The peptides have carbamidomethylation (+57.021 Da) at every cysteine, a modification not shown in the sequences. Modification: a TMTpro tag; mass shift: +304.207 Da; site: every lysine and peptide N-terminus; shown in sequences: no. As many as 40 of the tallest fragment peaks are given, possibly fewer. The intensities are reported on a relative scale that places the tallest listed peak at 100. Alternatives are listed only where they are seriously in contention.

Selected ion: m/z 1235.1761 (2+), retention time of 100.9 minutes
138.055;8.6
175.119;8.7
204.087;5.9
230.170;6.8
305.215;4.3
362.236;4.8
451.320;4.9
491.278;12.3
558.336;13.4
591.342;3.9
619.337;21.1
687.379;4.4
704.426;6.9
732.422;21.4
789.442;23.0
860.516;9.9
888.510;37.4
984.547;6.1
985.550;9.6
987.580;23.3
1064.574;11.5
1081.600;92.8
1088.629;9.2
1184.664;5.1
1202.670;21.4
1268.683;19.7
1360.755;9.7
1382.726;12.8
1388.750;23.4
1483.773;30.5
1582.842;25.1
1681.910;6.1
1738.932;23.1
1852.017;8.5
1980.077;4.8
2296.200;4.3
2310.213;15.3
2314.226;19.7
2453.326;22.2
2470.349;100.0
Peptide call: GEQLGVVTNWPPSLEAALQR
Confidence: confident
Modified residues: only the fixed ones
Formula: C104[13C]7H178N28[15N]2O33
Theoretical neutral mass: 2468.3348 Da
Bonds covered: 15 of 19
Order taken from the database: S13-L14, A16-Q19
Annotated peaks: 1081.600 [y10], 888.510 [b6], 1582.842 [b12], 1388.750 [b10], 987.580 [b7], 789.442 [b5], 1202.670 [b9], 732.422 [b4], 619.337 [b3], 558.336 [y5], 491.278 [b2], 1064.574 [y10-NH3], 860.516 [a6], 1360.755 [a10], 1088.629 [b8], 175.119 [y1], 704.426 [a4], 984.547 [y9], 1184.664 [b9-H2O], 362.236 [b1], 687.379 [y6], 305.215 [cleaved tag], 591.342 [a3]

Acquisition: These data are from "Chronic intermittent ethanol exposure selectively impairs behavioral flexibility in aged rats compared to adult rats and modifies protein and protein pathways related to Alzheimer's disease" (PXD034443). Taxon: Rattus norvegicus. Peptides were generated by digestion with trypsin. The instrument used was Q Exactive HF.